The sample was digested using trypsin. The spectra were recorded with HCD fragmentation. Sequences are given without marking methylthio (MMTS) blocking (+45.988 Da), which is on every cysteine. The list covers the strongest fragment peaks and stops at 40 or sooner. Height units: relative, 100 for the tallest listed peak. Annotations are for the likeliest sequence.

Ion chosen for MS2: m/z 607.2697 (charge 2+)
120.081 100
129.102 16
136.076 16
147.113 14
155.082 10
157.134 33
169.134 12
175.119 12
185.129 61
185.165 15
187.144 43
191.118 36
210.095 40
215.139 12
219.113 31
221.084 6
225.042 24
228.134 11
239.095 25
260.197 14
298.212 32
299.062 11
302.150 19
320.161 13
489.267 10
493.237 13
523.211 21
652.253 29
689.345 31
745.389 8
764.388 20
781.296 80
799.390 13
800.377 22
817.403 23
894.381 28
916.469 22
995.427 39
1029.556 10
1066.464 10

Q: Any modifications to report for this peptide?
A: The answer is no.

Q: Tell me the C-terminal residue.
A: That is arginine (R).

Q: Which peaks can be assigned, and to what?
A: 175.119 y1; 523.211 y4; 652.253 y5; 781.296 y6; 894.381 y7; 995.427 y8; 1066.464 y9; 219.113 b2; 320.161 b3; 302.150 b3-H2O; 191.118 a2; 187.144 internal-TI-CO; 215.139 internal-TI; 120.081 imm F

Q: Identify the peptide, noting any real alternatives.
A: FATIEECQAR
Assignment confidence: confident, 99%
Further peaks fit a co-eluting peptide: LALVQAENDIK, charge 2, m/z 607.34; its peaks: 147.113 y1; 185.129 b2; 260.197 y2; 298.212 b3; 489.267 y4; 689.345 y6; 817.403 y7; 916.469 y8; 1029.556 y9